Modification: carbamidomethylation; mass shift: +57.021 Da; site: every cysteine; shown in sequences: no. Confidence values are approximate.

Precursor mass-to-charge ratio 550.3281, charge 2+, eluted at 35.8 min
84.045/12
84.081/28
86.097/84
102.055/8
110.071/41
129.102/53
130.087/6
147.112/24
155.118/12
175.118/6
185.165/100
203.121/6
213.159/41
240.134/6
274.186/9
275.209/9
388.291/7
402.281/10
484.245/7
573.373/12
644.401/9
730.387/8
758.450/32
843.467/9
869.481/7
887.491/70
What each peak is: y1 147.112, y2 275.209, y3 388.291, y5 573.373, y6 644.401, y7 758.450, y8 887.491, b2 213.159, y1-H2O 129.102, y1-NH3 130.087, y8-H2O 869.481, a2 185.165, immonium E-H2O 84.045, immonium K-NH3 84.081, immonium L/I 86.097, immonium E 102.055
Sequence: VLENAANIKK (99%)
Formula: C48H86N14O15 | Theoretical neutral mass: 1098.6397 Da | Matched intensity: 81% | Stretches of unproven order: V1-L2, A6-N7

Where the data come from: enzyme=trypsin. The instrument in this experiment was Q Exactive Plus.